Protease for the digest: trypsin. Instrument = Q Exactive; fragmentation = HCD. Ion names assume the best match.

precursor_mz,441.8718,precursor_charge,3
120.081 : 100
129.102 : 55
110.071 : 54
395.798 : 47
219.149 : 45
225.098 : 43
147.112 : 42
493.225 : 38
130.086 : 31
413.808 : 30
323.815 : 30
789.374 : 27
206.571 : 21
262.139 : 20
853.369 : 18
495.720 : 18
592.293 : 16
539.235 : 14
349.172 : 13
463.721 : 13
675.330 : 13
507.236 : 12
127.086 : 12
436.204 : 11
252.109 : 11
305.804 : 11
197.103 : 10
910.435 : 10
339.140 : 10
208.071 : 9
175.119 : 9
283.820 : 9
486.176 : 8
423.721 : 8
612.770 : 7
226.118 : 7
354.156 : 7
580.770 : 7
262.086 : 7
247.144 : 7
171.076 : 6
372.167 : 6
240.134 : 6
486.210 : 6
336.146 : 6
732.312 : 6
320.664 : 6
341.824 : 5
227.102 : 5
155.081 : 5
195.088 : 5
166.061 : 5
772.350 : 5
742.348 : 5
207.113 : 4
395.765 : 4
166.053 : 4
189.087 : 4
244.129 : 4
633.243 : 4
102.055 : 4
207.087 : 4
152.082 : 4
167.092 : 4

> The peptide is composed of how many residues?
12 residues long.

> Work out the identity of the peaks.
147.112 → y1
262.139 → y2
349.172 → y3
436.204 → y4
493.225 → y5
592.293 → y6
853.369 → y8
495.720 → y9(2+)
539.235 → y10(2+)
612.770 → y11(2+)
247.144 → b2
732.312 → b6
129.102 → y1-H2O
130.086 → y1-NH3
244.129 → y2-H2O
675.330 → y7-CH4SO
789.374 → y8-CH4SO
463.721 → y9-CH4SO(2+)
507.236 → y10-CH4SO(2+)
580.770 → y11-CH4SO(2+)
219.149 → a2
197.103 → int(SH-CO)
207.087 → int(SH-H2O)
225.098 → int(SH)
252.109 → int(HN)
262.086 → int(NM[+15.9949])
339.140 → int(SHN)
354.156 → int(FSH-H2O)
372.167 → int(FSH)
486.176 → int(SHNM[+15.9949])
486.210 → int(FSHN)
110.071 → imm. H
120.081 → imm. F

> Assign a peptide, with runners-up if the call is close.
1. VFSHNM[+15.9949]VGSSDK, probability 99%

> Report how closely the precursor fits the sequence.
We calculate m/z 441.8714, so the error is +0.8 ppm.

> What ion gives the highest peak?
The peak at m/z 120.081 belongs to imm. F, i.e. the immonium ion of phenylalanine.